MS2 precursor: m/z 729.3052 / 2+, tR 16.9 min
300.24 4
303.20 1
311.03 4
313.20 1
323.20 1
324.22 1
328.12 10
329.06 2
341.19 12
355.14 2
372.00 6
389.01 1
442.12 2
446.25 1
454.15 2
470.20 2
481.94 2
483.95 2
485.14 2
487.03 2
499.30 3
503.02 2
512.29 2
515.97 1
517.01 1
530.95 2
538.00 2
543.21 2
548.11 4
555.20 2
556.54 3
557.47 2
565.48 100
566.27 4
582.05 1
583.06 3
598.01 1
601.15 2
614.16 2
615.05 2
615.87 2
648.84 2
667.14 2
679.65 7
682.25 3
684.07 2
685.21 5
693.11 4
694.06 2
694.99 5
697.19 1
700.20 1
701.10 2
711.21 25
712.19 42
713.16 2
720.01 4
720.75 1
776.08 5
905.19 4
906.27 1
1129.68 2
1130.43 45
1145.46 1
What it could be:
* VC(nem)PQESQC(nem)EGK (prob. 95%)
PTMs: N-ethylmaleimide on C2 and N-ethylmaleimide on C8 | Molecular formula: C59H92N16O23S2 | Bonds covered: 4 of 10 | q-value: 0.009 | Measured neutral mass: 1456.596 Da | Residues the ladder does not order: P3-Q4, S6-K11
Identified fragments:
  300.24 a2
  311.03 b2-NH3
  328.12 b2
  565.48 y9^2+
  679.65 y10^2+
  682.25 b5
  905.19 y7
  906.27 y7 isotope
  1130.43 y9

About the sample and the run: Proteolysis: trypsin. Data were collected with CID fragmentation on Orbitrap Fusion Lumos. Fragment masses are of low resolution, good to about 0.5 m/z.